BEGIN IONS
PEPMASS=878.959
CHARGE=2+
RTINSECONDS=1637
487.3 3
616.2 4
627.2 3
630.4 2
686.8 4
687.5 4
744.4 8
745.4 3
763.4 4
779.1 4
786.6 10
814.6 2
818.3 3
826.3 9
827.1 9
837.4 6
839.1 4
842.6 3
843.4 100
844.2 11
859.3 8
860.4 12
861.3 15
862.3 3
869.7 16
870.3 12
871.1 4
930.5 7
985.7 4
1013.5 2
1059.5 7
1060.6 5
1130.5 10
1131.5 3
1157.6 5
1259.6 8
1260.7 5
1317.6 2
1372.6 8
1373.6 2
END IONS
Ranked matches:
  EAAILEAEADKEAQIR | almost certain
Formula: C74H125N21O28 | Explained intensity: 32% | Cleavages seen: 9 of 15 | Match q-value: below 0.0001 | Observed mass: 1755.903 Da | Residues whose order the peaks leave open: E1-I4, A13-R16
Fragment ions: y4 487.3; y5 616.2; b6 627.2; y11^2+ 630.4; y12^2+ 686.8; y6 744.4; y6 iso1 745.4; y7 859.3; precursor-H2O^2+ 869.7; y8 930.5; b10 1013.5; y9 1059.5; y9 iso1 1060.6; y10 1130.5; y10 iso1 1131.5; y11 1259.6; y11 iso1 1260.7; y12 1372.6; y12 iso1 1373.6

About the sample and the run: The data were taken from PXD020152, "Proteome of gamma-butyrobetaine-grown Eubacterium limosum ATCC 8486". Source organism: Eubacterium limosum. Recorded for this sample: strain: ATCC 8486; genome: CP019962.1; material: cells; treatment: gamma-butyrobetaine as growth substrate; dose: 50 mM; medium: defined anaerobic low salt medium. The digesting enzyme was trypsin. The data come from Orbitrap Fusion. MS2 resolution: low (0.5 m/z tolerance).